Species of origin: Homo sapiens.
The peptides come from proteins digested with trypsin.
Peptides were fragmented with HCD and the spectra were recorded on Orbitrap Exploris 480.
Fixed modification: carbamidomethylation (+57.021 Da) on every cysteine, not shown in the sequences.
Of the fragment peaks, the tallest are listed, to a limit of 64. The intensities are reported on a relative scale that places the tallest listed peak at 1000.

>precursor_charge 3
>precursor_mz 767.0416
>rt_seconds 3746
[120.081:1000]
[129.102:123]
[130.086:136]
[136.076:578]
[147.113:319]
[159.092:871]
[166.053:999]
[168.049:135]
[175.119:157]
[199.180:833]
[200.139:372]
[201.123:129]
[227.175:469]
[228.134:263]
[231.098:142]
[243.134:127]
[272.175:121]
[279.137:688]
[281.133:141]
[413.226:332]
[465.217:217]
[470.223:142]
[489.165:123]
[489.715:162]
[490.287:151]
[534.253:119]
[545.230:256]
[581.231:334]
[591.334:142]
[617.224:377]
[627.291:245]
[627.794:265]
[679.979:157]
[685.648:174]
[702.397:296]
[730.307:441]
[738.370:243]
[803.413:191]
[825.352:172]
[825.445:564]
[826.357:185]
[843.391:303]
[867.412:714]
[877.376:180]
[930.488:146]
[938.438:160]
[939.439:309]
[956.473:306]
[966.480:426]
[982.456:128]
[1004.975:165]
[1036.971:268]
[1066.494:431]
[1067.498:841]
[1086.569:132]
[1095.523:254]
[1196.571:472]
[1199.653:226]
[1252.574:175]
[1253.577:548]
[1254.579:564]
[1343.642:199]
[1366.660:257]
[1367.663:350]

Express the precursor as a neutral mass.
Evaluating 3 × (m/z − 1.00728) gives 2298.103 Da.

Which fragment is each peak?
F immonium: 120.081
y1-H2O: 129.102
y1-NH3: 130.086
y1: 147.113
a2: 199.180
b2: 227.175
internal PEM[Oxidation]D: 489.165
y4: 490.287
y5: 591.334
internal PEM[Oxidation]DQ: 617.224
internal PEM[Oxidation]DQI: 730.307
y6: 738.370
y7-CH4SO: 803.413
b7-NH3: 826.357
b7: 843.391
y7: 867.412
b8: 956.473
y8: 966.480
y17-CH4SO++: 1004.975
y17++: 1036.971
y9: 1095.523
y10: 1196.571
y11: 1343.642

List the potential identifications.
LIPEM[Oxidation]DQIFTEVEM[Oxidation]TTLEK
Estimated confidence: confident

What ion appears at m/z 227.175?
m/z 227.175 is identified as b2, representing the first 2 residues (LI), charge 1+.

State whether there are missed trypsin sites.
No, none.

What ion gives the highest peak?
Peak m/z 120.081 -> F immonium: the immonium ion of phenylalanine.